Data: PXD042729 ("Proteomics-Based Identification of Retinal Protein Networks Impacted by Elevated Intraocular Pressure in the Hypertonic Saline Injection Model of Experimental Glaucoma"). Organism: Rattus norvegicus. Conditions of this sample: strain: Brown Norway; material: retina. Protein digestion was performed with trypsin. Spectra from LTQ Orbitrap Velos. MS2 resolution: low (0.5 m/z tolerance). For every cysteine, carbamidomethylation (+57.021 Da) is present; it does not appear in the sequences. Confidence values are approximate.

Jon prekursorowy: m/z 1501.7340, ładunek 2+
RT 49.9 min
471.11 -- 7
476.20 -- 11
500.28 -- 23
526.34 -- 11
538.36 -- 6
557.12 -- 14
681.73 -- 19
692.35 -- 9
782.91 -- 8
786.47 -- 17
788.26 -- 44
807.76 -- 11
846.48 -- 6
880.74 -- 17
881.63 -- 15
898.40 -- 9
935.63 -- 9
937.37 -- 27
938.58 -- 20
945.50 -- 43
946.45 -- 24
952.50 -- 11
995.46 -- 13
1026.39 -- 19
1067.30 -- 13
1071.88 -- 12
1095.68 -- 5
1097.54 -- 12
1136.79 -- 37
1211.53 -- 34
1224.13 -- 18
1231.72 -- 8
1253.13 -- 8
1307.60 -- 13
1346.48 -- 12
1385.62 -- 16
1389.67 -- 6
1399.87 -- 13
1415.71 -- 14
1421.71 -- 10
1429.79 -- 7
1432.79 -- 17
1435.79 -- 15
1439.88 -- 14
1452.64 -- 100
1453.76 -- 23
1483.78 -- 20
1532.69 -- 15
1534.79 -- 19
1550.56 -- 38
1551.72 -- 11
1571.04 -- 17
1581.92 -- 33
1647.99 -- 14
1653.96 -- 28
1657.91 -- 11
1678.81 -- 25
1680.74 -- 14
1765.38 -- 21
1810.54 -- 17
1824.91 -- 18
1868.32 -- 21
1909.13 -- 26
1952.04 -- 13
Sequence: ELQNAPDAIPESGVEPPPLDTAWVEATR
Probability correct: 0.90
Also possible: none in contention
Mass error: -4.5 ppm; Intensity explained: 27%; Backbone bonds with an ion: 7 of 27; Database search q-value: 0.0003; Order not fixed by the main ion series: E1-A5, P6-I9, P10-E11, S12-G13, P16-V24, E25-R28
Fragment annotation:
476.20,y4+
538.36,b5-H2O+
952.50,b9+
1224.13,y23++
1421.71,b14+
1452.64,y13+
1453.76,y13+ isotope
1532.69,b15-H2O+
1550.56,b15+
1551.72,b15+ isotope
1581.92,y14+
1680.74,y15+
1824.91,y17+